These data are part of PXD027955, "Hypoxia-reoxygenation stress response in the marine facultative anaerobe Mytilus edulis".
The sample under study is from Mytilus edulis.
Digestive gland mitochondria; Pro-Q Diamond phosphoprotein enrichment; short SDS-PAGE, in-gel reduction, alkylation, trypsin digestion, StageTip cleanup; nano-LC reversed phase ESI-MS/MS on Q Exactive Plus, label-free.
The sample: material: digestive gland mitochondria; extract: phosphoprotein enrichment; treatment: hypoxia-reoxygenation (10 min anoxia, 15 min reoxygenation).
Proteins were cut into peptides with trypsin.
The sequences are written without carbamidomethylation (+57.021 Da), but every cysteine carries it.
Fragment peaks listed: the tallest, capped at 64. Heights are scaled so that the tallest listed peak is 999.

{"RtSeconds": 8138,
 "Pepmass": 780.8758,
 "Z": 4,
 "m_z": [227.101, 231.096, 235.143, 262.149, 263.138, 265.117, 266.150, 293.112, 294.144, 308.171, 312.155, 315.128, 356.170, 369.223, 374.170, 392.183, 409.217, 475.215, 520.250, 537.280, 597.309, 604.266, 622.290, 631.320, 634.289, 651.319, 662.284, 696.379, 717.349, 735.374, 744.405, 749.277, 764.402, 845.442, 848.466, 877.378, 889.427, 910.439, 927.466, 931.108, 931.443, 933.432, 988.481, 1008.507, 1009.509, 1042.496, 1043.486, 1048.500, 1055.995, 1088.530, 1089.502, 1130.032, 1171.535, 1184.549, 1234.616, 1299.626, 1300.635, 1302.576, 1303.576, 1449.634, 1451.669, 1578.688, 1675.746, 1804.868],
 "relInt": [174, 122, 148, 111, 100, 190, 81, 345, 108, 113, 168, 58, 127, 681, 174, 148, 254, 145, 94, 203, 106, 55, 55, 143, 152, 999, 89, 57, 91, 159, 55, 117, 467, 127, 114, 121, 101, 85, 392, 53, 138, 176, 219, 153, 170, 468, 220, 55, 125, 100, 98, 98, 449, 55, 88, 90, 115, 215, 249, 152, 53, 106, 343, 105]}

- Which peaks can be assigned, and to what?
  262.149 = y2 +SR, 409.217 = y3 +F, 537.280 = y4 +Q, 651.319 = y5 +N, 764.402 = y6 +L, 927.466 = y7 +Y, 1042.496 = y8 +D, 1171.535 = y9 +E, 1302.576 = y10 +M, 1449.634 = y11 +F, 1578.688 = y12 +E, 1675.746 = y13 +P, 1055.995 = y17²⁺, 931.108 = y22³⁺, 231.096 = b2 +ET, 520.250 = y4-NH3, 634.289 = y5-NH3, 910.439 = y7-NH3, 1184.549 = y19-H2O²⁺, 312.155 = b3-H2O, 475.215 = b4-H2O, 604.266 = b5-H2O, 717.349 = b6-H2O, 1299.626 = b11-H2O, 1300.635 = b11-NH3, 227.101 = internal-PE, 235.143 = internal-VY-CO, 263.138 = internal-VY, 265.117 = internal-YE-CO, 293.112 = internal-YE, 308.171 = internal-HAV, 356.170 = internal-FHA, 374.170 = internal-PEF, 392.183 = internal-VYE, 749.277 = internal-PEFMED, 931.443 = y22³⁺+i, 1303.576 = y10+i

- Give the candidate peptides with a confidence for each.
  {"ETVYEIQFHAVKPEFMEDYLNQFSR": "confident"}

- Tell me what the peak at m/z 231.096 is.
  Identity of m/z 231.096: b2 - the first 2 residues (ET), charge 1+.

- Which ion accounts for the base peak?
  At m/z 651.319: y5, corresponding to the last 5 residues (NQFSR), charge 1+.

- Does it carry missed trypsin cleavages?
  None were missed.